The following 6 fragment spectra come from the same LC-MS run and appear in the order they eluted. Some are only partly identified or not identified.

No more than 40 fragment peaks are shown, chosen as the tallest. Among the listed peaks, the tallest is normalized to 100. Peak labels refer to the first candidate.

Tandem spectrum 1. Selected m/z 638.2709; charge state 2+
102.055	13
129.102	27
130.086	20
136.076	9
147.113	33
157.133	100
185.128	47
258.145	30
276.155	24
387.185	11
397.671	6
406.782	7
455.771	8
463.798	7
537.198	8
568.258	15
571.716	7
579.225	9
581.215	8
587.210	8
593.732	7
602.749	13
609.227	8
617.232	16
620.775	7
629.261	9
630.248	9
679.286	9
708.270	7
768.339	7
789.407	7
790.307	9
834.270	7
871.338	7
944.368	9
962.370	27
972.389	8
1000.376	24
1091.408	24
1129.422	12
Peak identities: imm. E = 102.06; y1-H2O = 129.10; y1-NH3 = 130.09; imm. Y = 136.08; y1 = 147.11; a2 = 157.13; b2 = 185.13; y2-H2O = 258.15; y2 = 276.16; y3-H2O = 387.19; y9-H2O++ = 537.20; y4 = 568.26; y10++ = 602.75; p-H2O++ = 629.26; y5-H2O = 679.29; b7 = 708.27; y6 = 768.34; b8 = 871.34; y8-H2O = 944.37; y8 = 962.37; a9 = 972.39; b9 = 1000.38; y9 = 1091.41; b10 = 1129.42
Suggested sequence: ALEGDAEYEEK + a sodium ion in place of a proton (+21.982 Da) (site open)
ID confidence: high

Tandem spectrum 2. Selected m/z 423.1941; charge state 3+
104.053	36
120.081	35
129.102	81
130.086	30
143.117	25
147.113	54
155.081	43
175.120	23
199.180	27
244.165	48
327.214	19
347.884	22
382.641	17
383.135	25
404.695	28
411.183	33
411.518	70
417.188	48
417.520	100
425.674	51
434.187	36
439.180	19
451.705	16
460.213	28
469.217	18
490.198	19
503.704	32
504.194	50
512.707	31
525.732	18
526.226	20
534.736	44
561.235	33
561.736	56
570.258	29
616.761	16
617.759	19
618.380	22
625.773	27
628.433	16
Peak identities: imm. M = 104.05; y1-H2O = 129.10; y1-NH3 = 130.09; y1 = 147.11; y2 = 244.17; y7++ = 404.70; p-H2O+++ = 417.19; p-NH3+++ = 417.52; y8-H2O++ = 460.21; y8++ = 469.22; y9-H2O++ = 525.73; y9-NH3++ = 526.23; y9++ = 534.74; y10-NH3++ = 561.74; y10++ = 570.26
Suggested sequence: QAMENLGIEPK with a calcium ion in place of two protons (+37.947 Da) (unlocalised)
ID confidence: high

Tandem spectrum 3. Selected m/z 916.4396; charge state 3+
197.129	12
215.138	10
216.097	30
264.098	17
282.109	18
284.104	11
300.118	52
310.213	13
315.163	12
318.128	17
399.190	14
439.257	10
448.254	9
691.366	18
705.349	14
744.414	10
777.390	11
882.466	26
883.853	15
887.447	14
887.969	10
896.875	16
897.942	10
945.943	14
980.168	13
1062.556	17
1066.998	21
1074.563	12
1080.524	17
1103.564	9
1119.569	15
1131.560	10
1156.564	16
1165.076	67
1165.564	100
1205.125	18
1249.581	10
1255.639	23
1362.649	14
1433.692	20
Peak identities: b3-H2O = 300.12; internal PVL = 310.21; b3 = 318.13; b4-H2O = 399.19; y6 = 705.35; y17++ = 945.94; y19++ = 1067.00; y9 = 1080.52
Suggested sequence: ESTVPVLETGAGNC[Carbamidomethyl]HIFIDESADRK picked at isotope +2
ID confidence: high

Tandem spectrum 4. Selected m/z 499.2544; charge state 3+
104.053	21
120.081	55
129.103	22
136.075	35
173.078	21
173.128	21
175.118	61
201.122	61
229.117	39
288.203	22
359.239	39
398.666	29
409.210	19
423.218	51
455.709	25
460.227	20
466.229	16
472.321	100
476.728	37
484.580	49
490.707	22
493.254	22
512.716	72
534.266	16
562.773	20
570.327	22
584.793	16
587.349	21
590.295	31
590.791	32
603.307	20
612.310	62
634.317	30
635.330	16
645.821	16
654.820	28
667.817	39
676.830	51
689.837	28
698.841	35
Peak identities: imm. M = 104.05; y1 = 175.12; a2 = 201.12; b2 = 229.12; y2 = 288.20; y3 = 359.24; y11+++ = 423.22; y12+++ = 466.23; y4 = 472.32; p-H2O+++ = 493.25; y9++ = 534.27; y10++ = 584.79; y11++ = 634.32; y12-H2O++ = 689.84; y12++ = 698.84
Suggested sequence: VEVTIPMTDLALR and a calcium ion in place of two protons (+37.947 Da), position not fixed by the fragments
ID confidence: high

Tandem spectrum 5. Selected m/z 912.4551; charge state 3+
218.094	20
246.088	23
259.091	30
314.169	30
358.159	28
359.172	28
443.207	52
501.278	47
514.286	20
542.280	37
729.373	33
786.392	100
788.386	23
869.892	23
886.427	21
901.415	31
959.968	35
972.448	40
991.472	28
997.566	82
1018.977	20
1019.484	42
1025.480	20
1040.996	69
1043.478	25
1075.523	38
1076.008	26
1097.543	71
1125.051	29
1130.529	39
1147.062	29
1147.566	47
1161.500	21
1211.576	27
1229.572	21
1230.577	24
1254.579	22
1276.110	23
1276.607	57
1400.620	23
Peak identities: b3 = 314.17; internal EEV = 358.16; b4 = 443.21; a5 = 514.29; b5 = 542.28; y9 = 997.57; y18++ = 1041.00; y19++ = 1097.54; y20++ = 1147.06; y20++ iso1 = 1147.57; y21++ = 1211.58; y22++ = 1276.11; y22++ iso1 = 1276.61
Suggested sequence: ALEEVIYFASYVVTDPANTPLEKK + a calcium ion in place of two protons (+37.947 Da) (site open)
ID confidence: low

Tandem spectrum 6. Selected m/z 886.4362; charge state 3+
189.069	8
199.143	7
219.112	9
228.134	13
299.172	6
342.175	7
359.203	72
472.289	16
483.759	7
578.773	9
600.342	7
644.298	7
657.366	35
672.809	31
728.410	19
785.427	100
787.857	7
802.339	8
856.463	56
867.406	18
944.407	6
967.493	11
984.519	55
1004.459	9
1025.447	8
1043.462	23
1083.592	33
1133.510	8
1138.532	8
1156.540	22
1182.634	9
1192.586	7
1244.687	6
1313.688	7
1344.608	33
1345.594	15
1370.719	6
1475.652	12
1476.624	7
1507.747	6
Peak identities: internal MG = 189.07; internal VV = 199.14; y4-NH3++ = 228.13; internal VQA = 299.17; y3-NH3 = 342.18; y3 = 359.20; y4 = 472.29; y10-H2O++ = 483.76; y5 = 600.34; y6 = 657.37; y7 = 728.41; y8 = 785.43; y9 = 856.46; b10 = 944.41; y10-NH3 = 967.49; y10 = 984.52; b11-H2O = 1025.45; b11 = 1043.46; y11 = 1083.59; b12-H2O = 1138.53; b12 = 1156.54; y13 = 1313.69; b14 = 1344.61; y14 = 1370.72; b15 = 1475.65
Suggested sequence: AGIN[Deamidated]GSQADEVIMGMVVQAGAGQIPSR
ID confidence: moderate
Competing matches: AGINGSQ[Deamidated]ADEVIMGMVVQAGAGQIPSR, very low
The peaks do not settle the modification site.

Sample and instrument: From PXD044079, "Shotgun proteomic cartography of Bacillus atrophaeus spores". Biological source: Bacillus atrophaeus ATCC 9372. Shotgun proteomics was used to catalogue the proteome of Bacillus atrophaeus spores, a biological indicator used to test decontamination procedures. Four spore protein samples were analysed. The sample: strain: ATCC 9372; material: spores; extract: SDS-PAGE single band, trypsin digest. enzyme=trypsin. The mass spectrometer used for acquisition was Q Exactive HF.